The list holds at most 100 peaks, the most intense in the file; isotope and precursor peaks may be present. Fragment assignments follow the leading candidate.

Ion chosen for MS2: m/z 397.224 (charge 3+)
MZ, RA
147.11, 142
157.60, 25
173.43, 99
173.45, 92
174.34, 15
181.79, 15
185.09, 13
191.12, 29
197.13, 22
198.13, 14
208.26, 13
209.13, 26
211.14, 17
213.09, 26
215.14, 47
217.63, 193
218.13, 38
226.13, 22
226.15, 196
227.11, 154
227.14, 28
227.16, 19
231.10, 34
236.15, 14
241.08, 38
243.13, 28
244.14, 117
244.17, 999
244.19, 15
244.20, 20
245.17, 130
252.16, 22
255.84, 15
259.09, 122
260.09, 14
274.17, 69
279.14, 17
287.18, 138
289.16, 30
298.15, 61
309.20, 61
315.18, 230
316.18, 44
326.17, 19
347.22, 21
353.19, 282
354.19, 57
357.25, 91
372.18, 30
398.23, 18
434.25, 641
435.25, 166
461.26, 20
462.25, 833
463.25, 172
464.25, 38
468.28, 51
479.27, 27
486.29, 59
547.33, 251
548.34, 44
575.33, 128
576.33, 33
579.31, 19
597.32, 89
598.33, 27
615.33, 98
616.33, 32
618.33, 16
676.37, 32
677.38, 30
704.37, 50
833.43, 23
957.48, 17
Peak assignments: 147.11 [y1]; 244.17 [y2]; 357.25 [y3]; 486.29 [y4]; 615.33 [y5]; 316.18 [y8^3+]; 244.14 [b2]; 315.18 [b3]; 462.25 [b4]; 575.33 [b5]; 704.37 [b6]; 226.15 [y2-18]; 227.14 [y2-17]; 468.28 [y4-18]; 597.32 [y5-18]; 226.13 [b2-18]; 227.11 [b2-17]; 298.15 [b3-17]; 287.18 [a3]; 434.25 [a4]; 547.33 [a5]; 676.37 [a6]; 211.14 [int(LP)]; 215.14 [int(IE-28)]; 231.10 [int(EE-28)]; 241.08 [int(EE-18)]; 243.13 [int(IE)]; 259.09 [int(EE)]; 372.18 [int(IEE)]; 227.16 [y2-18 isotope]; 245.17 [y2 isotope]; 260.09 [int(EE) isotope]; 435.25 [a4 isotope]; 463.25 [b4 isotope]; 464.25 [b4 2nd isotope]; 548.34 [a5 isotope]; 598.33 [y5-18 isotope]; 616.33 [y5 isotope]
Sequences that fit: {"SRAFIEELPK": "99%"}
Molecular formula: C54H88N14O16
Monoisotopic mass: 1188.6503 Da
Share of listed intensity explained: 79%
Protein match: DNA gyrase subunit A (gyrA, Q18C90)
Location: 243-252
Organism: Clostridioides difficile
Neutral mass: 1188.650 Da

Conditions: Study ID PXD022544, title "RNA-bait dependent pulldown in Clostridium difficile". The origin of the sample is Clostridioides difficile 630. Conditions of this sample: strain: 630; material: cell lysate; extract: RNA-bait pull-down eluate (streptavidin beads). Digested with trypsin. MS2 spectra: HCD, acquired on Orbitrap Fusion.